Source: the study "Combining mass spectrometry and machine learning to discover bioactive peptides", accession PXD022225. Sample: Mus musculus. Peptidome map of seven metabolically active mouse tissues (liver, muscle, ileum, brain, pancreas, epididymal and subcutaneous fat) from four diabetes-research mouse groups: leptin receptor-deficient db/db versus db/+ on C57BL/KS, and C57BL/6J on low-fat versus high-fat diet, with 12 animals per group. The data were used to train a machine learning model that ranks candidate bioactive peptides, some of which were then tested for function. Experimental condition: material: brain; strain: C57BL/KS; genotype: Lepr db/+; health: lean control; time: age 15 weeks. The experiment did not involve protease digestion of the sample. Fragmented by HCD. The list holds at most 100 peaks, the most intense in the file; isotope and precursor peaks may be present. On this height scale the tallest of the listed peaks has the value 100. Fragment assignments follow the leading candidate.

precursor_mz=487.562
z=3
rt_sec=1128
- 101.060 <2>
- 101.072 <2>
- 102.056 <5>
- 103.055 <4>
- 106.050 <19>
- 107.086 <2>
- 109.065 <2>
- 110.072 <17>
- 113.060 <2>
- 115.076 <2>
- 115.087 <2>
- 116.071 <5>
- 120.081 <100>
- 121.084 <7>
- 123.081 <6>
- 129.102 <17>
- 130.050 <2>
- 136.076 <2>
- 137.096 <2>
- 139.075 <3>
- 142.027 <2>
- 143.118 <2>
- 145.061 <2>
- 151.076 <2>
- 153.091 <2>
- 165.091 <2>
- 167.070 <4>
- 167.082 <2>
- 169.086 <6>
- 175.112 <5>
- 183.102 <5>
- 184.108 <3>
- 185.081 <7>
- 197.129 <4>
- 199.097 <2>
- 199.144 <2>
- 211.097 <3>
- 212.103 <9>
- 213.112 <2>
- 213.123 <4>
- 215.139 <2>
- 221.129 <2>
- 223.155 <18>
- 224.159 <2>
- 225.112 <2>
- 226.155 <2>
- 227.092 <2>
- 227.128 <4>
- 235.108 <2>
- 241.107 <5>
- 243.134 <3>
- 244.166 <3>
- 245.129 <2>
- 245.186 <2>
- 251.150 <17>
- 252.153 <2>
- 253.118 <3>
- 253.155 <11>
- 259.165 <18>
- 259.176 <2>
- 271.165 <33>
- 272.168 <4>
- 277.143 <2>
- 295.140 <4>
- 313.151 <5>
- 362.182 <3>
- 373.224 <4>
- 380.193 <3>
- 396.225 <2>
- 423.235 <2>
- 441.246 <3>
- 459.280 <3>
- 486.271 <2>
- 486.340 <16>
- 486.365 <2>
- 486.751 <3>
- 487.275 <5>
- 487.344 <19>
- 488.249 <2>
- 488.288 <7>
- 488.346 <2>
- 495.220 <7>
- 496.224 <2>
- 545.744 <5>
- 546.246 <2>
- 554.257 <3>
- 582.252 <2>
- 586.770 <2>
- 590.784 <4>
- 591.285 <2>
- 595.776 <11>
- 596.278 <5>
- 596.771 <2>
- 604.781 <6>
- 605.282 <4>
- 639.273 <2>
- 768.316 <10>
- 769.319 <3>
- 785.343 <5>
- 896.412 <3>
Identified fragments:
y1: 106.050
y2: 253.118
b2: 251.150
b3: 380.193
b4: 495.220
b5: 582.252
b6: 639.273
b7: 768.316
b8: 896.412
b10²⁺: 554.257
b11²⁺: 604.781
y2-H2O: 235.108
b3-H2O: 362.182
b10-NH3²⁺: 545.744
b11-H2O²⁺: 595.776
a2: 223.155
internal SG: 145.061
internal PN-CO: 184.108
internal PN: 212.103
internal IE-CO: 215.139
internal KP: 226.155
internal IE: 243.134
internal PNT-H2O: 295.140
internal PNT: 313.151
internal KPNT: 441.246
Imm-E: 102.056
Imm-H: 110.072
Imm-F: 120.081
Imm-F+i: 121.084
a2+i: 224.159
b2+i: 252.153
b4+i: 496.224
b10-NH3²⁺+i: 546.246
b11-H2O²⁺+i: 596.278
b11²⁺+i: 605.282
b7+i: 769.319
Candidate: HIEDSGEKPNTFS
Confidence in the match: 0.99
Modifications: none
Calculated monoisotopic mass: 1459.6579 Da
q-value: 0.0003
Taxon: Mus musculus
Order taken from the database: H1-I2, P9-N10